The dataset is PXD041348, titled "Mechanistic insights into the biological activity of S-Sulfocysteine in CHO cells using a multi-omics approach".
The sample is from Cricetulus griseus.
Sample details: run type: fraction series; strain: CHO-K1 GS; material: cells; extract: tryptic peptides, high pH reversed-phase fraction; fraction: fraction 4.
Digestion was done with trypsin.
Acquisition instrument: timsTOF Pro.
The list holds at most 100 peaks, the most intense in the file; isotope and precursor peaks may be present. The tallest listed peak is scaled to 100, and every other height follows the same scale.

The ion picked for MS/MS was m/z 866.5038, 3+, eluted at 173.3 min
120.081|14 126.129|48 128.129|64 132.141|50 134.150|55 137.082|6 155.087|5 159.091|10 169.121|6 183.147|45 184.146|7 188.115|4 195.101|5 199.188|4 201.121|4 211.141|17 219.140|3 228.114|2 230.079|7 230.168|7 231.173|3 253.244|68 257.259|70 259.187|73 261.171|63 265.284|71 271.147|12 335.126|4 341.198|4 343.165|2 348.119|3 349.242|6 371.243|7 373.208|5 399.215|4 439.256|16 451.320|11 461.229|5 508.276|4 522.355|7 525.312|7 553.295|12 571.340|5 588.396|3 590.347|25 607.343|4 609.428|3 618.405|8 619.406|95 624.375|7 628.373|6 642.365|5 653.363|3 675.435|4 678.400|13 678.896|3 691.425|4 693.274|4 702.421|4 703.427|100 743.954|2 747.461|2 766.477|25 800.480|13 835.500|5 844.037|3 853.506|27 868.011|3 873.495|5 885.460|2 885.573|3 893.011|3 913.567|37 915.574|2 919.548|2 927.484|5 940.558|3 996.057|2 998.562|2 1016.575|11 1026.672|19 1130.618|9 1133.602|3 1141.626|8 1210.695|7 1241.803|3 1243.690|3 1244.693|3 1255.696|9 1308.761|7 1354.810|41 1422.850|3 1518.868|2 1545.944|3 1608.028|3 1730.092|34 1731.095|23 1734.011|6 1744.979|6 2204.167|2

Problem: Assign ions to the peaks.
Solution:
mz,ion
451.32,y1 +K[TMTpro]
522.36,y2 +A
619.41,y3 +P
766.48,y4 +F
853.51,y5 +S
1016.58,y6 +Y
1130.62,y7 +N
1243.69,y8 +I
590.35,b3 +[TMTpro]-GLD
703.43,b4 +I
800.48,b5 +P
913.57,b6 +L
1255.70,b9 +LDN
1354.81,b10 +V
1744.98,b13 +INY
835.50,y5-H2O
998.56,y6-H2O
996.06,y15-NH3²⁺
675.44,a4
885.57,a6
439.26,internal LDIP
553.30,internal PLLDN
120.08,imm. F
126.13,reporter
128.13,reporter
132.14,reporter
134.15,reporter
1244.69,y8 M+1

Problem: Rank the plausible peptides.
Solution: [TMTpro]-GLDIPLLDNVINYSFPAK[TMTpro] 0.99

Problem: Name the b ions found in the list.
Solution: b3, b4, b5, b6, b9, b10 and b13.

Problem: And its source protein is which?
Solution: ATP-dependent RNA helicase DDX54 (Ddx54, A0A9J7FYM8), residues 400 to 417 (other genes whose proteins hold it: 2).

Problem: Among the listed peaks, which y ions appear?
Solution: y1, y2, y3, y4, y5, y6, y7 and y8.